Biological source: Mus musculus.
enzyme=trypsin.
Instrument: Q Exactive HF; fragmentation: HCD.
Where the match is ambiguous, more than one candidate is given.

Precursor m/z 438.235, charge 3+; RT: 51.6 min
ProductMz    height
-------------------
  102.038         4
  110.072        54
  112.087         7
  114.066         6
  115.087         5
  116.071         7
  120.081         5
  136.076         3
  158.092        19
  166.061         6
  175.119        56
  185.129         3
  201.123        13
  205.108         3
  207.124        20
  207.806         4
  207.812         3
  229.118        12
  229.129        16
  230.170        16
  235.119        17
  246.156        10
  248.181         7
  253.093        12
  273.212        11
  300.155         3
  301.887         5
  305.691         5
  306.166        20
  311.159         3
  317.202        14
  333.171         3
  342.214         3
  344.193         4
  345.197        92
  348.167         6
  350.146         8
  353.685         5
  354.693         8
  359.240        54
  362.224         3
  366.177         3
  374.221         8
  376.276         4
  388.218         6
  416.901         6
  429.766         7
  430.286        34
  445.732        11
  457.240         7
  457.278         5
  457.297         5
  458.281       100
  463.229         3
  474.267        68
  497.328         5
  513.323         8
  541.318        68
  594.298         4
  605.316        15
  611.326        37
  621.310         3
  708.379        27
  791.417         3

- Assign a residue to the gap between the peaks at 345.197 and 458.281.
  The spacing comes out at 113.084. That corresponds to leucine or isoleucine (L/I), residue mass 113.084.

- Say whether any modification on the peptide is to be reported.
  Yes (a TMT 6/10/11-plex tag on the N-terminus and oxidation on M3).

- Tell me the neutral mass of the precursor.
  Subtract 1.00728 from the m/z and multiply the result by 3: 1311.683 Da.

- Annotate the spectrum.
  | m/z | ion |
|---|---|
| 175.119 | y1 |
| 246.156 | y2 |
| 359.240 | y3 |
| 474.267 | y4 |
| 611.326 | y5 |
| 306.166 | y5^2+ |
| 708.379 | y6 |
| 354.693 | y6^2+ |
| 345.197 | b1 |
| 458.281 | b2 |
| 605.316 | b3 |
| 158.092 | y1-17 |
| 229.129 | y2-17 |
| 342.214 | y3-17 |
| 457.240 | y4-17 |
| 594.298 | y5-17 |
| 791.417 | y7-64 |
| 541.318 | b3-64 |
| 317.202 | a1 |
| 430.286 | a2 |
| 416.901 | p-64^3+ |
| 185.129 | LA internal |
| 201.123 | DL-28 internal |
| 207.124 | PH-28 internal |
| 229.118 | DL internal |
| 235.119 | PH internal |
| 253.093 | HD internal |
| 300.155 | DLA internal |
| 350.146 | PHD internal |
| 366.177 | HDL internal |
| 463.229 | PHDL internal |
| 110.072 | Imm-H |
| 112.087 | Imm-R-17 |
| 230.170 | cleaved tag |

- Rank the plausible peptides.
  {"[+229.1629]-DLM[+15.9949]PHDLAR": "secure"}